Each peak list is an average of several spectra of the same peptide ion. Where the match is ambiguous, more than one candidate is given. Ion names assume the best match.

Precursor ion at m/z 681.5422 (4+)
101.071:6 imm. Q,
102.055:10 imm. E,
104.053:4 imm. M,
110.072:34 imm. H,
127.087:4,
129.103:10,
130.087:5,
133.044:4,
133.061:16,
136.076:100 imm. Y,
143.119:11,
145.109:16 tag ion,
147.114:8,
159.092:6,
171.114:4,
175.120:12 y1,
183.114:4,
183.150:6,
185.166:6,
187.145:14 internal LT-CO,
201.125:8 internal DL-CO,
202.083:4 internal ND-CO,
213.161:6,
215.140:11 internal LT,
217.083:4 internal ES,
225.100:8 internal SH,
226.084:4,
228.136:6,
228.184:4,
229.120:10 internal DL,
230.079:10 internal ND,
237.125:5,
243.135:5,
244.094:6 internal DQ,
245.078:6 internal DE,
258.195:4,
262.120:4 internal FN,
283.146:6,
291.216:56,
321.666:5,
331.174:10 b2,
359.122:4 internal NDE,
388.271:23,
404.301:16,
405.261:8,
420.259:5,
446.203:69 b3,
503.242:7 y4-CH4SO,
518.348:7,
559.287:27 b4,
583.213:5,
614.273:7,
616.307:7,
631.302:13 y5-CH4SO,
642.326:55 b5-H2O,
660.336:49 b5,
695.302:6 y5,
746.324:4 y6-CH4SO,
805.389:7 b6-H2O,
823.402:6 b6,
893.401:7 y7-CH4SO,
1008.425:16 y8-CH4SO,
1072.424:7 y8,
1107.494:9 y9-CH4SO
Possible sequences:
1. (itraq4)-ADDLTYFNDESHVDFDQM(ox)NMR: low
2. (itraq4)-ADDLTYFNDESHVDFDQMNM(ox)R: low
The site of the modification is ambiguous.
Protein match: Aminopeptidase N (M1AAP, O96935); Organism: Plasmodium falciparum

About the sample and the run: The sample is from Plasmodium falciparum. Fragmentation = HCD.